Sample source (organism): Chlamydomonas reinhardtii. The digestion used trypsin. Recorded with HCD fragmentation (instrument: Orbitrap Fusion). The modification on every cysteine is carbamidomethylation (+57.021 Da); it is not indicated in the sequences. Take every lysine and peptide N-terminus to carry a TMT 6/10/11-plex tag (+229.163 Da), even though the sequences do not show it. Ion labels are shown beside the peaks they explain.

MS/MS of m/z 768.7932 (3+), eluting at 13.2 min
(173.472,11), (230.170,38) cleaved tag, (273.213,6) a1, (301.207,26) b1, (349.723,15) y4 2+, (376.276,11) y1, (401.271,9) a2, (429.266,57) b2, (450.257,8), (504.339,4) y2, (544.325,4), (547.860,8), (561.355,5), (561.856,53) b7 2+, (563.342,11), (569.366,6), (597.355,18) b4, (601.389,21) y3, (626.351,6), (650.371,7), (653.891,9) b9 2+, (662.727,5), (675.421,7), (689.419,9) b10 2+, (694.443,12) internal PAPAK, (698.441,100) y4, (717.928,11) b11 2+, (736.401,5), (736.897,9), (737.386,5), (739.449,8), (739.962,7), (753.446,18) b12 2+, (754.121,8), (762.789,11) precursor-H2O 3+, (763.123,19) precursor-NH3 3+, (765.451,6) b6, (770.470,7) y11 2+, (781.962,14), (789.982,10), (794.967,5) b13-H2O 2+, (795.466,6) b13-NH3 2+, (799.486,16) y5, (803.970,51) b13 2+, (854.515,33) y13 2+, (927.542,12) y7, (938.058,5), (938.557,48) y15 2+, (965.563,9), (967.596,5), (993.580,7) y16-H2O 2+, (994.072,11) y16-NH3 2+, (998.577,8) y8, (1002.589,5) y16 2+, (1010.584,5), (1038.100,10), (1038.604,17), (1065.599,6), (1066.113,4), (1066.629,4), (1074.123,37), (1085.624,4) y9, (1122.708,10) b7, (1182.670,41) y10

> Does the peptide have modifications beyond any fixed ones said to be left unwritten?
Modifications to report: none.

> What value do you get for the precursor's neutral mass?
That works out to 2303.358 Da: (m/z − 1.00728) × 3.

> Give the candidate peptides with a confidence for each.
  AQPAPAKPSAGATPPQK | secure, 99%

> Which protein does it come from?
Uncharacterized protein (CHLRE_06g260400v5, A8HXJ7), residues 95 to 111.